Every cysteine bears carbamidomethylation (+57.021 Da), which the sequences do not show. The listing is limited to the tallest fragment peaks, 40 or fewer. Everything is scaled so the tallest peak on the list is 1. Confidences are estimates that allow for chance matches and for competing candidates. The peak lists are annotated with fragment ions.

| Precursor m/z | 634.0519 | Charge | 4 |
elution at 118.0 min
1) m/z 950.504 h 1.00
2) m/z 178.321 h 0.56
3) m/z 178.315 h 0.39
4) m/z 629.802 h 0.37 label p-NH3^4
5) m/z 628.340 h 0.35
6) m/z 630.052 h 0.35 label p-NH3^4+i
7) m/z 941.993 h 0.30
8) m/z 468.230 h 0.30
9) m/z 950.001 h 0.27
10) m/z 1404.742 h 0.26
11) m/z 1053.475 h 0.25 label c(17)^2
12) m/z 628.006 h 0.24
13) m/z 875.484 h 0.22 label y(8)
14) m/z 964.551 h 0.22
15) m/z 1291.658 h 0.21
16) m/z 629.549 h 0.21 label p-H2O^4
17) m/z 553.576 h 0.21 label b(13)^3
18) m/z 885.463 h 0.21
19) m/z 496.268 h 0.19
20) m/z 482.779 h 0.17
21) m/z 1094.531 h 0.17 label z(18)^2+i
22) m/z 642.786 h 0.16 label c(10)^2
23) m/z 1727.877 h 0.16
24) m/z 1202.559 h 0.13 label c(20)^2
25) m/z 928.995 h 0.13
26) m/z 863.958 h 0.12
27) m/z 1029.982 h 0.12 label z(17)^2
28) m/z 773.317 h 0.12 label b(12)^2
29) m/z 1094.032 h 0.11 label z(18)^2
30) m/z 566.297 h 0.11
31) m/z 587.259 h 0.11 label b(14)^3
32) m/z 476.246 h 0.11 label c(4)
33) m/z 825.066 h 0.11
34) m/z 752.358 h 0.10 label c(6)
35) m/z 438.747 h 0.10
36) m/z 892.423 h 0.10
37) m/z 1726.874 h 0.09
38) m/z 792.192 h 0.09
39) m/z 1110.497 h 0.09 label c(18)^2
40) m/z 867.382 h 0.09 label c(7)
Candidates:
1. DSQKEFDRTCDYITDTINALK (prob. 99%)
Modified residues: only the fixed ones; Formula: C107H169N29O40S; Calculated monoisotopic mass: 2532.1802 Da; Mass error: -0.7 ppm; Matched intensity: 34%; Bond coverage: 11 of 20; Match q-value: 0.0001; Neutral mass: 2532.178 Da

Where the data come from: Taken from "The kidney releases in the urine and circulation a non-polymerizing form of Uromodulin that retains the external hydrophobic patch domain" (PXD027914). Conditions of this sample: organism: Homo sapiens; method: Orbitrap Fusion Lumos, trypsin digest, EThcD. The digesting enzyme was trypsin. How were the ions fragmented? By EThcD.